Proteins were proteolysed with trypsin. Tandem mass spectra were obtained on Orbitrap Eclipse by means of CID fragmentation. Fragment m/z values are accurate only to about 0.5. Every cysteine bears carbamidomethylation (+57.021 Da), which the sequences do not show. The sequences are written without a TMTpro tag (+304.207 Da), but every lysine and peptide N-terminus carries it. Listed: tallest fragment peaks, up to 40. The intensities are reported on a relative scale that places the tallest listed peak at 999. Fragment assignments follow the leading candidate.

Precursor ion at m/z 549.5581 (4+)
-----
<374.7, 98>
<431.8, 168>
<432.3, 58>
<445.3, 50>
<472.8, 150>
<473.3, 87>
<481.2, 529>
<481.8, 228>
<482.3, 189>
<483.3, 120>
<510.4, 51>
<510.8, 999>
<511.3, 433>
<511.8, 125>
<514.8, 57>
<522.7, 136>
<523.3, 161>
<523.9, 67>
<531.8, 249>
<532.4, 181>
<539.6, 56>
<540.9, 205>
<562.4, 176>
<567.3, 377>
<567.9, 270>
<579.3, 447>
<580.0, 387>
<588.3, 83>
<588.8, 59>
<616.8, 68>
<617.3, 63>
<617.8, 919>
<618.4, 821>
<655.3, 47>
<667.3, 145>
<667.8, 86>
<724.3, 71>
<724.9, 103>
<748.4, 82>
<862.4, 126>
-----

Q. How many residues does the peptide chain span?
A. 14 residues.

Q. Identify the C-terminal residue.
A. Lysine [K].

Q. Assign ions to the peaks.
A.
| m/z | ion |
|---|---|
| 510.8 | y6++ |
| 567.3 | y7++ +L |
| 617.8 | y8++ +T |
| 667.8 | y9++ +V |
| 724.9 | y10++ +N |
| 562.4 | b3 +SGL |
| 748.4 | b4 +W |
| 862.4 | b5 +N |
| 531.8 | b7++ +VT |
| 588.3 | b8++ +L |
| 616.8 | b9++ +G |
| 522.7 | b7-H2O++ |
| 579.3 | b8-H2O++ |

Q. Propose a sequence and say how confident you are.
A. SGLWNVTLGYDHPK [firm]

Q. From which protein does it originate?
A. Acetylornithine aminotransferase (KY5_0302, A0A291Q0Q5), residues 49 to 62.

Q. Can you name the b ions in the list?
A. b3, b4, b5, b7, b8 and b9.

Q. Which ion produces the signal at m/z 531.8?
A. The ion observed at m/z 531.8 is b7++. It represents the first 7 residues (SGLWNVT), charge 2+.